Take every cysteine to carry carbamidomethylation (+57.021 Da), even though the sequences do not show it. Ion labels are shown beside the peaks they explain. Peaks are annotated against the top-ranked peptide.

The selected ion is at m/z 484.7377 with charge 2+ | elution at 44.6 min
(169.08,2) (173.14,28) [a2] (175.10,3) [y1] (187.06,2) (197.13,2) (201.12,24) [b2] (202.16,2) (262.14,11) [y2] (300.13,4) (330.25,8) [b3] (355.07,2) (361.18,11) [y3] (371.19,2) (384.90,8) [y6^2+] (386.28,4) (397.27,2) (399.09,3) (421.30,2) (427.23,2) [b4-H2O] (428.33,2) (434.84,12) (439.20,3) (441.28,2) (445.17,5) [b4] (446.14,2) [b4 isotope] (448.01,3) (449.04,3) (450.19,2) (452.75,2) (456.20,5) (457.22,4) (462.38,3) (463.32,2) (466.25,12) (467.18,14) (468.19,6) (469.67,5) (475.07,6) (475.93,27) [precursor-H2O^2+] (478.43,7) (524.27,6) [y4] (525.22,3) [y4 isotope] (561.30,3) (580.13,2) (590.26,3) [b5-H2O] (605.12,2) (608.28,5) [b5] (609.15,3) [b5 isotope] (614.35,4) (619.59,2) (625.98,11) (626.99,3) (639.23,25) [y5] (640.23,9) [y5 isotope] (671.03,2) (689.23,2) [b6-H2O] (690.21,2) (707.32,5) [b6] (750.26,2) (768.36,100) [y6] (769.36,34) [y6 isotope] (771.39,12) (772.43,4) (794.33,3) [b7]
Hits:
1. SLEDYVSR (0.99)
Molecular formula: C41H65N11O16
Share of listed intensity explained: 66%
Taxon: Escherichia coli
Measured neutral mass: 967.461 Da
Termini: one end was not made by the enzyme
Order taken from the database: S1-L2

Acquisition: Organism of origin: Escherichia coli. Recorded for this sample: method: C18 nanoLC, Orbitrap Fusion Lumos, positive mode, DDA CID. The protein sample was treated with trypsin for digestion. Acquired with CID fragmentation. Expect fragment mass errors of up to 0.5 m/z.